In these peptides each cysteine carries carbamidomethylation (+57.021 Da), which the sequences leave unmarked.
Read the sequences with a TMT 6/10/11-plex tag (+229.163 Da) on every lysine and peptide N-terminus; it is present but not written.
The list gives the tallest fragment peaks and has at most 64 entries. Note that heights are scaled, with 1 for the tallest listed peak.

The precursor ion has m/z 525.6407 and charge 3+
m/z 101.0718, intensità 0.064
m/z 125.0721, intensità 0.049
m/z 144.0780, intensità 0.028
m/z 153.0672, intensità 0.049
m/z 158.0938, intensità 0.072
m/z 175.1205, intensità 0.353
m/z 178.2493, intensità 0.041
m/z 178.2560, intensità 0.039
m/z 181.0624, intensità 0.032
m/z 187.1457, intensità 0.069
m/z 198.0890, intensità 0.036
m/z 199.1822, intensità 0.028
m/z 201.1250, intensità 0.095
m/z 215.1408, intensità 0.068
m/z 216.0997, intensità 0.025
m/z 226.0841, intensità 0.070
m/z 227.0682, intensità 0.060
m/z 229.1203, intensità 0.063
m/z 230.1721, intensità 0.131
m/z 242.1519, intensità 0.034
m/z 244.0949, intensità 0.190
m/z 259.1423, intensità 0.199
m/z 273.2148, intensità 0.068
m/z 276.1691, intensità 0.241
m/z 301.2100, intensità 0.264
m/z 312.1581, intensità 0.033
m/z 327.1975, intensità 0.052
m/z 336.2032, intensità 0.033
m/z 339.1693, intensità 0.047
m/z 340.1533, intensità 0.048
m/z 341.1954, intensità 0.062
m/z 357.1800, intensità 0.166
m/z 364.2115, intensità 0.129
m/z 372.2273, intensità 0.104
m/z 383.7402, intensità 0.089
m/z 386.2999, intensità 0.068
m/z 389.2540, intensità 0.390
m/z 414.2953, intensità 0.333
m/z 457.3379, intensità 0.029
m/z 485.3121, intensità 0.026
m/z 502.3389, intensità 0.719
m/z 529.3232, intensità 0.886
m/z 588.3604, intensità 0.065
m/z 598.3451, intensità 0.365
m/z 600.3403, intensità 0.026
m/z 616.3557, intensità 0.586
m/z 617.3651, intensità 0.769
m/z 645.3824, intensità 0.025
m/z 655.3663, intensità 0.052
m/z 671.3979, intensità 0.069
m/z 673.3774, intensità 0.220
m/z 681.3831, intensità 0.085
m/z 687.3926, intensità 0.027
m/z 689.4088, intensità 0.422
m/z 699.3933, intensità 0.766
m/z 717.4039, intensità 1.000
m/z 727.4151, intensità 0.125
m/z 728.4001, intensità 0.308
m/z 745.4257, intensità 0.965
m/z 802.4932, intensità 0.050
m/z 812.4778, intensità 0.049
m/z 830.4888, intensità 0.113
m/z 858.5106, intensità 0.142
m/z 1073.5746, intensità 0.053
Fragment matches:
175.1205 → y1
276.1691 → y2
389.2540 → y3
502.3389 → y4
617.3651 → y5
745.4257 → y6
858.5106 → y7
301.2100 → b1
414.2953 → b2
529.3232 → b3
616.3557 → b4
717.4039 → b5
830.4888 → b6
1073.5746 → b8
158.0938 → y1-NH3
259.1423 → y2-NH3
372.2273 → y3-NH3
485.3121 → y4-NH3
600.3403 → y5-NH3
727.4151 → y6-H2O
728.4001 → y6-NH3
364.2115 → y6-H2O²⁺
598.3451 → b4-H2O
699.3933 → b5-H2O
812.4778 → b6-H2O
273.2148 → a1
386.2999 → a2
588.3604 → a4
689.4088 → a5
802.4932 → a6
187.1457 → int(TI-CO)
201.1250 → int(ID-CO)
215.1408 → int(TI)
216.0997 → int(QD-CO)
229.1203 → int(ID)
242.1519 → int(IQ)
244.0949 → int(QD)
357.1800 → int(IQD)
101.0718 → Imm-Q
230.1721 → whole tag
Assignment: AIDSTIQDILTR
Conf.: firm
Modifications: only the fixed ones
Calculated mass: 1573.8878 Da
Mass error: +7.9 ppm
Share of listed intensity explained: 89%
Cleavages seen: 11 of 11
From protein: Valine--tRNA ligase (valS, B8FVG4)
Location: 59-70
Species: Desulfitobacterium hafniense

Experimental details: The sample analysed here came from Desulfitobacterium hafniense DCB-2. The sample: strain: DCB-2; material: cells; extract: OFF-Gel peptide fraction; fraction: 01. The enzyme used for digestion was trypsin. The instrument in this experiment was Orbitrap Fusion Lumos; ions were fragmented by HCD.